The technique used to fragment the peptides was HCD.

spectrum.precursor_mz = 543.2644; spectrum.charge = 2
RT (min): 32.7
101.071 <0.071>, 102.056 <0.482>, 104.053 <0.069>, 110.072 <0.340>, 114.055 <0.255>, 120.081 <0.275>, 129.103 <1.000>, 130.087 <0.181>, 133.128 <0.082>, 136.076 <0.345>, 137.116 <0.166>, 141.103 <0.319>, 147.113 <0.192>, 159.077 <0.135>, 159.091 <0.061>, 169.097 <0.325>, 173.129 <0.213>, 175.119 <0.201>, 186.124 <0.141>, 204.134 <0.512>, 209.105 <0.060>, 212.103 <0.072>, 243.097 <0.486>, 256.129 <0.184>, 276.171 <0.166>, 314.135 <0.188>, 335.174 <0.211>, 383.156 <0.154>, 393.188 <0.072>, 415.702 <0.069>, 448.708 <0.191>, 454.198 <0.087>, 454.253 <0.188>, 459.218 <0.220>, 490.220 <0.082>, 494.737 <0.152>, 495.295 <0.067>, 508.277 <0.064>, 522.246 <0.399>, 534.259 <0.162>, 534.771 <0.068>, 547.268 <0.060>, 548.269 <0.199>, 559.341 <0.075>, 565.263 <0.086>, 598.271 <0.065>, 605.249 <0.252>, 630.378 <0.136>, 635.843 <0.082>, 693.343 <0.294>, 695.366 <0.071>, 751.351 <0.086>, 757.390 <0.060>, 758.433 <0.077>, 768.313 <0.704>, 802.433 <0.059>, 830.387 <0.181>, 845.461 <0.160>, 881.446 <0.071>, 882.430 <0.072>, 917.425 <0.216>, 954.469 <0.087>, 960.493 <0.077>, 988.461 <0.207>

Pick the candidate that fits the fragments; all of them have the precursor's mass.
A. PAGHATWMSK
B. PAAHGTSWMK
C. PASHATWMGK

C fits best. Matched fragment ions of the b and y series: 6 for A, 6 for B and 14 for C.

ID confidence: very strong
Annotation: 129.10 -> y1-H2O, 204.13 -> y2, 110.07 -> imm. H, 169.10 -> b2, 141.10 -> a2, 693.34 -> y6, 459.22 -> y8^2, 917.43 -> y8, 335.17 -> y3, 988.46 -> y9, 147.11 -> y1, 256.13 -> b3, 830.39 -> y7, 130.09 -> y1-NH3, 534.26 -> p-H2O^2, 494.74 -> y9^2, 186.12 -> y2-H2O, 751.35 -> b7, 393.19 -> b4, 104.05 -> imm. M, 415.70 -> y7^2, 159.09 -> imm. W, 547.27 -> b6-H2O